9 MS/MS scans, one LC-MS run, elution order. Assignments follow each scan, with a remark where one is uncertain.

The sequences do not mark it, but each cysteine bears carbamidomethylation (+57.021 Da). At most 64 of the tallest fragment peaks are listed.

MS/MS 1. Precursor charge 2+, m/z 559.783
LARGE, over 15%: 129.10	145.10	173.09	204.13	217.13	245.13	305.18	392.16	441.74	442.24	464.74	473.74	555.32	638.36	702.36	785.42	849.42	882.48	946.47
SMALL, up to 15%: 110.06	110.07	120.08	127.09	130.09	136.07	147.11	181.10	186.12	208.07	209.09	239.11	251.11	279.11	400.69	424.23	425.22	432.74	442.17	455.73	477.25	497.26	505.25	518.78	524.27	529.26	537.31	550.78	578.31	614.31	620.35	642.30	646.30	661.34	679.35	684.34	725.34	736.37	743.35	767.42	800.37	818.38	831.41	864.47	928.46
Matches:
1. ATPFM(+15.99)IHTGK, probability 99%
Mods: oxidation on M5 | Elemental formula: C50H79N13O14S | Calculated mass: 1117.5590 Da | Share of listed intensity explained: 85% | Protein: Hypothetical lipoprotein (Fjoh_5006, A5F9W8) | Protein positions: 174-183 | Neutral mass: 1117.551 Da
Peak annotations: 110.07 -> immonium H, 120.08 -> immonium F, 129.10 -> y1-H2O, 130.09 -> y1-NH3, 145.10 -> a2, 147.11 -> y1, 173.09 -> b2, 186.12 -> y2-H2O, 204.13 -> y2, 217.13 -> PF-CO internal, 239.11 -> HT internal, 245.13 -> PF internal, 305.18 -> y3, 392.16 -> PFM(+15.99) internal, 424.23 -> y4-H2O, 425.22 -> y7^2+, 441.74 -> y8-CH4SO^2+, 442.24 -> y4, 464.74 -> y8-H2O^2+, 473.74 -> y8^2+, 505.25 -> PFM(+15.99)I internal, 524.27 -> y9^2+, 537.31 -> y5-H2O, 550.78 -> precursor-H2O^2+, 555.32 -> y5, 638.36 -> y6-CH4SO, 642.30 -> PFM(+15.99)IH internal, 684.34 -> y6-H2O, 702.36 -> y6, 743.35 -> PFM(+15.99)IHT internal, 785.42 -> y7-CH4SO, 831.41 -> y7-H2O, 849.42 -> y7, 882.48 -> y8-CH4SO, 928.46 -> y8-H2O, 946.47 -> y8

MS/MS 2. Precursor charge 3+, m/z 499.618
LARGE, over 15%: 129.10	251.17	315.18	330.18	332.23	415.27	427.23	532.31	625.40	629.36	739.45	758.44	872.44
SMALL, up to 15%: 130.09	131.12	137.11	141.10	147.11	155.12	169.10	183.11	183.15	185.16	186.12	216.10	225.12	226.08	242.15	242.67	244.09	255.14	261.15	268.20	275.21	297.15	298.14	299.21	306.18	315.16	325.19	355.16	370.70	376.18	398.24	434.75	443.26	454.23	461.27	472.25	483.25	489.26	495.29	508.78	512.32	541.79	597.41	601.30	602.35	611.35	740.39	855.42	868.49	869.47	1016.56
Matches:
1. (+26.02)-IKFPINEPAEGKK, probability 90%
Mods: an acetaldehyde adduct on the N-terminus | Calculated mass: 1495.8399 Da | Share of listed intensity explained: 71% | Protein: 4-hydroxyphenylpyruvate dioxygenase (Fjoh_0729, A5FM06) | Protein positions: 240-252 | Neutral mass: 1495.832 Da
Peak annotations: 129.10 -> y1-H2O, 130.09 -> y1-NH3, 141.10 -> PA-CO internal, 147.11 -> y1, 169.10 -> PA internal, 186.12 -> GK internal, 216.10 -> NE-CO internal, 226.08 -> NE-H2O internal, 244.09 -> NE internal, 251.17 -> b2-NH3, 268.20 -> b2, 275.21 -> y2, 297.15 -> EGK-H2O internal, 298.14 -> EPA internal, 306.18 -> y6-H2O^2+, 315.16 -> EGK internal, 315.18 -> y6^2+, 325.19 -> PIN internal, 332.23 -> y3, 355.16 -> PAEG internal, 370.70 -> y7-H2O^2+, 398.24 -> b3-NH3, 415.27 -> b3, 434.75 -> b7^2+, 443.26 -> y4-H2O, 454.23 -> PINE internal, 461.27 -> y4, 472.25 -> FPIN internal, 483.25 -> PAEGK internal, 495.29 -> b4-NH3, 512.32 -> b4, 532.31 -> y5, 541.79 -> y10^2+, 597.41 -> a5, 611.35 -> y6-H2O, 625.40 -> b5, 629.36 -> y6, 739.45 -> b6, 740.39 -> y7-H2O, 855.42 -> y8-NH3, 868.49 -> b7, 872.44 -> y8

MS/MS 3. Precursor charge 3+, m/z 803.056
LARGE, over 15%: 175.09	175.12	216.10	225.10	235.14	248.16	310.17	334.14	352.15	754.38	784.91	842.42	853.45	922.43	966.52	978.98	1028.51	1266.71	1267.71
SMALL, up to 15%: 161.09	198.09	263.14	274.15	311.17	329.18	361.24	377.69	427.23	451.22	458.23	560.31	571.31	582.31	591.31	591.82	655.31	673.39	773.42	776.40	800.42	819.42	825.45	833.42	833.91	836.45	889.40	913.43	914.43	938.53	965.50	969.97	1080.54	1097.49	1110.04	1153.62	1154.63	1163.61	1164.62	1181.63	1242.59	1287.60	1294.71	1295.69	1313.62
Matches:
1. STYVICN(+0.98)GFKRDEYISNIAR, probability 99%
Mods: deamidation on N7 | Elemental formula: C105H163N29O34S | Calculated mass: 2406.1638 Da | Share of listed intensity explained: 52% | Protein: Orn/DAP/Arg decarboxylase 2 (Fjoh_2811, A5FG36) | Protein positions: 125-144 | Neutral mass: 2406.146 Da
Peak annotations: 161.09 -> a2, 175.12 -> y1, 235.14 -> YV-CO internal, 263.14 -> YV internal, 334.14 -> b3-H2O, 352.15 -> b3, 451.22 -> b4, 560.31 -> y5, 655.31 -> b11-H2O^2+, 673.39 -> y6, 776.40 -> y13-NH3^2+, 784.91 -> y13^2+, 833.42 -> y14-H2O^2+, 833.91 -> y14-NH3^2+, 836.45 -> y7, 842.42 -> y14^2+, 913.43 -> y15-H2O^2+, 922.43 -> y15^2+, 965.50 -> y8, 969.97 -> y16-H2O^2+, 978.98 -> y16^2+, 1028.51 -> y17^2+, 1110.04 -> y18^2+

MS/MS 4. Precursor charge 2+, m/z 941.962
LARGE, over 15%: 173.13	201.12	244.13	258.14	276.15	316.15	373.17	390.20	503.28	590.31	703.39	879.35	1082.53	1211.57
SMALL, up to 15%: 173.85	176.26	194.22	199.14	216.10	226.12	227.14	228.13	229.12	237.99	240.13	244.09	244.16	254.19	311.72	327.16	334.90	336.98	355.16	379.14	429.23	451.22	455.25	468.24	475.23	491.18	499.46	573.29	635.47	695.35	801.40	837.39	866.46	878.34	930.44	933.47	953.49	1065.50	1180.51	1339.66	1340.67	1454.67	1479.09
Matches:
1. SLDIDKEESYLSLNEK, probability 99%
Mods: none | Elemental formula: C81H131N19O32 | Calculated mass: 1881.9208 Da | Share of listed intensity explained: 74% | Protein: Glucose-6-phosphate 1-dehydrogenase (zwf, A5FAH4) | Protein positions: 91-106 | Neutral mass: 1881.909 Da
Peak annotations: 173.13 -> a2, 201.12 -> b2, 216.10 -> NE-CO internal, 228.13 -> LN internal, 229.12 -> LD internal, 244.09 -> NE internal, 244.13 -> DK internal, 258.14 -> y2-H2O, 276.15 -> y2, 316.15 -> b3, 373.17 -> y3-NH3, 390.20 -> y3, 429.23 -> b4, 451.22 -> SYLS internal, 468.24 -> y8-H2O^2+, 503.28 -> y4, 573.29 -> y5-NH3, 590.31 -> y5, 703.39 -> y6, 801.40 -> b7, 866.46 -> y7, 930.44 -> b8, 953.49 -> y8, 1065.50 -> y9-NH3, 1082.53 -> y9, 1211.57 -> y10, 1339.66 -> y11, 1340.67 -> y11 13C

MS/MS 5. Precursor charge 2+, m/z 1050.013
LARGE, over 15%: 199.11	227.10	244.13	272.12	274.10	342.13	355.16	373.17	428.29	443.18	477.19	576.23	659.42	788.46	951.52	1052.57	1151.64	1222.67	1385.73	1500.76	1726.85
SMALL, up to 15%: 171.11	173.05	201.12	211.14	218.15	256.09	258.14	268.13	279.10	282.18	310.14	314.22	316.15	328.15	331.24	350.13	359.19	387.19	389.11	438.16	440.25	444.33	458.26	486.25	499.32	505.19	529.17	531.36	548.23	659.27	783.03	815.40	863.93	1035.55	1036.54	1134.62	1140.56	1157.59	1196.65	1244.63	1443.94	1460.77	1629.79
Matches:
1. DGVTPEDYAVTYEQSIR(+28.03)K, probability 90%
Mods: dimethylation on R17 | Elemental formula: C92H143N23O33 | Calculated mass: 2098.0219 Da | Share of listed intensity explained: 76% | Protein: 6-phosphogluconolactonase (pgl, A5FAH5) | Protein positions: 107-124 | Neutral mass: 2098.011 Da
Peak annotations: 171.11 -> AV internal, 173.05 -> b2, 199.11 -> TP internal, 201.12 -> VT internal, 227.10 -> PE internal, 244.13 -> a3, 258.14 -> GVT internal, 272.12 -> b3, 279.10 -> DY internal, 310.14 -> TPE-H2O internal, 314.22 -> y2-NH3, 328.15 -> TPE internal, 331.24 -> y2, 342.13 -> PED internal, 350.13 -> DYA internal, 355.16 -> b4-H2O, 373.17 -> b4, 443.18 -> TPED internal, 444.33 -> y3, 505.19 -> PEDY internal, 531.36 -> y4, 576.23 -> PEDYA internal, 659.42 -> y5, 788.46 -> y6, 815.40 -> y13^2+, 863.93 -> y14^2+, 951.52 -> y7, 1035.55 -> y8-NH3, 1036.54 -> y8-NH3 13C, 1052.57 -> y8, 1134.62 -> y9-NH3, 1151.64 -> y9, 1222.67 -> y10, 1385.73 -> y11, 1500.76 -> y12, 1629.79 -> y13, 1726.85 -> y14

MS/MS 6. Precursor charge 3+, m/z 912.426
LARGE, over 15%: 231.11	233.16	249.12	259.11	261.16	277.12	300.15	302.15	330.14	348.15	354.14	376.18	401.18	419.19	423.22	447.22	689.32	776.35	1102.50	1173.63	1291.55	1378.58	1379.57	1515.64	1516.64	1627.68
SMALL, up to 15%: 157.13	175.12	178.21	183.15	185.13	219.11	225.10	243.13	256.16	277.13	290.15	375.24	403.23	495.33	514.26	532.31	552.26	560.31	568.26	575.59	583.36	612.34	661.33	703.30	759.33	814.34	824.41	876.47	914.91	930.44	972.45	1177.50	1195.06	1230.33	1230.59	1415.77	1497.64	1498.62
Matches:
1. EFAALFLDALQHSNGNTESHEFEK isolated at M+1, probability 85%
Mods: none | Elemental formula: C121H176N32O41 | Calculated mass: 2733.2671 Da | Share of listed intensity explained: 71% | Protein: Anti-sigma-factor antagonist (Fjoh_3137, A5FF71) | Protein positions: 49-72 | Neutral mass: 2734.256 Da (M+1 peak)
Peak annotations: 157.13 -> AL-CO internal, 185.13 -> AL internal, 219.11 -> FA internal, 225.10 -> HS internal, 233.16 -> LF-CO internal, 249.12 -> a2, 256.16 -> AAL internal, 259.11 -> b2-H2O, 261.16 -> LF internal, 277.12 -> b2, 290.15 -> FAA internal, 300.15 -> LDA internal, 330.14 -> b3-H2O, 348.15 -> b3, 354.14 -> ESH internal, 376.18 -> FLD internal, 401.18 -> b4-H2O, 403.23 -> FAAL internal, 419.19 -> b4, 423.22 -> y3, 447.22 -> FLDA internal, 514.26 -> b5-H2O, 552.26 -> y4, 661.33 -> b6-H2O, 689.32 -> y5, 759.33 -> y6-NH3, 776.35 -> y6, 1177.50 -> y10, 1291.55 -> y11, 1378.58 -> y12, 1379.57 -> y12 13C, 1497.64 -> y13-H2O, 1498.62 -> y13-NH3, 1515.64 -> y13, 1516.64 -> y13 13C

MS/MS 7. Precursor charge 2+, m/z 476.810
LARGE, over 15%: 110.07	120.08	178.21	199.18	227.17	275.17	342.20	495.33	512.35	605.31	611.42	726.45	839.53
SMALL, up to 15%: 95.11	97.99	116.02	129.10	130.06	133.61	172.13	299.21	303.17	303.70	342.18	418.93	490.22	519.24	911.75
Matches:
1. LLDVPVIR(+28.03), probability 85%
Mods: dimethylation on R8 | Elemental formula: C45H81N11O11 | Calculated mass: 951.6117 Da | Share of listed intensity explained: 65% | Protein: ribonucleoside-diphosphate reductase (Fjoh_4066, A5FCJ5) | Protein positions: 120-127 | Neutral mass: 951.605 Da
Peak annotations: 199.18 -> a2, 227.17 -> b2, 299.21 -> y2-NH3, 342.20 -> b3, 495.33 -> y4-NH3, 512.35 -> y4, 611.42 -> y5, 726.45 -> y6, 839.53 -> y7

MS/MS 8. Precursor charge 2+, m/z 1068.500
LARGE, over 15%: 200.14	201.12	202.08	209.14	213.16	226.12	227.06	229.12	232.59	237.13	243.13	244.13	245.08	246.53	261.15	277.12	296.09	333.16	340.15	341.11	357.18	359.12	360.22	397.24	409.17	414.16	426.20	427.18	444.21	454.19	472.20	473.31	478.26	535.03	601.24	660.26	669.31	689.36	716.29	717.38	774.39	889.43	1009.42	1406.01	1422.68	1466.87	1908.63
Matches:
1. EDNIEIVFEASN(+0.98)GEDLVNK, probability 90%
Mods: deamidation on N12 | Elemental formula: C91H142N22O37 | Calculated mass: 2134.9906 Da | Share of listed intensity explained: 43% | Protein: Two component transcriptional regulator, LuxR family (Fjoh_0036, A5FNZ8) | Protein positions: 27-45 | Neutral mass: 2134.985 Da
Peak annotations: 227.06 -> b2-H2O, 244.13 -> y2-NH3, 245.08 -> b2, 261.15 -> y2, 341.11 -> b3-H2O, 357.18 -> NIE internal, 359.12 -> b3, 360.22 -> y3, 444.21 -> a4, 454.19 -> b4-H2O, 472.20 -> b4, 473.31 -> y4, 601.24 -> b5, 717.38 -> y6, 774.39 -> y7, 889.43 -> y8, 1422.68 -> y13

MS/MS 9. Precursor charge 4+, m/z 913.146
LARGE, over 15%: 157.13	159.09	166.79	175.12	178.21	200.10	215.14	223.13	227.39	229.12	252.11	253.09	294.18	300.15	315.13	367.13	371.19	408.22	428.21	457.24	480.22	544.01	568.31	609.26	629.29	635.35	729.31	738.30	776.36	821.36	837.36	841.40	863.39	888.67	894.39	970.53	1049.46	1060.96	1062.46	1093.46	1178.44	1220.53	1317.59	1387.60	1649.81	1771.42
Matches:
1. HNDLEEVGIDTYHHTMFEM(+15.99)LGNWSFGDYFK isolated at M+1, probability 40%
2. HNDLEEVGIDTYHHTM(+15.99)FEMLGNWSFGDYFK isolated at M+1, probability 40%
The doubt is over which residue is modified.
Protein: Alanine--tRNA ligase (alaS, A5FIP9) | Protein positions: 73-102 | Neutral mass: 3648.555 Da (M+1 peak)
Peak annotations for the leading candidate: 159.09 -> immonium W, 229.12 -> DL internal, 252.11 -> b2, 294.18 -> y2, 367.13 -> b3, 457.24 -> y3, 480.22 -> b4, 609.26 -> b5, 629.29 -> y5, 738.30 -> b6, 776.36 -> y6, 821.36 -> y27^4+, 837.36 -> b7, 863.39 -> y7, 894.39 -> b8, 1049.46 -> y8, 1220.53 -> y10

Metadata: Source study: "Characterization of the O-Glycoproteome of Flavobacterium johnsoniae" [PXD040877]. The sample analysed here came from Flavobacterium johnsoniae UW101. Sample details: strain: UW101; material: soluble fraction; extract: SDS-PAGE gel bands, trypsin digest. Protease: trypsin. For these measurements the instrument was Orbitrap Fusion Lumos.